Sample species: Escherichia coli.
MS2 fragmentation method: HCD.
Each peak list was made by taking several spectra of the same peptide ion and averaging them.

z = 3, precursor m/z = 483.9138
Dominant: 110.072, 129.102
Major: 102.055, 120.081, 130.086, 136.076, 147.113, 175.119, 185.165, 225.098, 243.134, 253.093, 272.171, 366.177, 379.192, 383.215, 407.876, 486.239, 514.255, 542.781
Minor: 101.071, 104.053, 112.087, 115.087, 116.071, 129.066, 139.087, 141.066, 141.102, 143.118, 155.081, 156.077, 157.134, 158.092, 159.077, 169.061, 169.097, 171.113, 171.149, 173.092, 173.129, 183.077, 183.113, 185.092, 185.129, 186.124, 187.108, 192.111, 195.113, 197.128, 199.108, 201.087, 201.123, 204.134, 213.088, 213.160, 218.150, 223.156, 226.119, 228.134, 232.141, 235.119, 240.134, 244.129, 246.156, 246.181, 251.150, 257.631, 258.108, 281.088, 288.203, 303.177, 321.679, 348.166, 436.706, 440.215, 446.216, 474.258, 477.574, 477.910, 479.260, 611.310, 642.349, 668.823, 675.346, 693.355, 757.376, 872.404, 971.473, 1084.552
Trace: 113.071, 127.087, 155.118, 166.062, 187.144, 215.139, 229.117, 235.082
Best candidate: LN(deam)HLVDDKMHAR (prob. 0.99)
Mods: deamidation on N2
Bonds covered: 11 of 11
From protein: DNA-directed RNA polymerase subunit beta (rpoB, P0A8V2)
Assignments:
imm. H	110.072
y1	175.119
y4	514.255
y3	383.215
y6²⁺	379.192
b3	366.177
y10³⁺	407.876
y9²⁺	542.781
y8²⁺	486.239
y5²⁺	321.679
prec-H2O³⁺	477.910
y2	246.156
y7	872.404
y8	971.473
y11²⁺	668.823
y11³⁺	446.216
y10²⁺	611.310
b3-H2O	348.166
y7²⁺	436.706
b6	693.355
a2	201.123
y4²⁺	257.631
imm. M	104.053
y3²⁺	192.111
y1-NH3	158.092
b4²⁺	240.134
b4	479.260
imm. R-NH3	112.087
y5	642.349
y9	1084.552
b6-H2O	675.346
y6	757.376
b2	229.117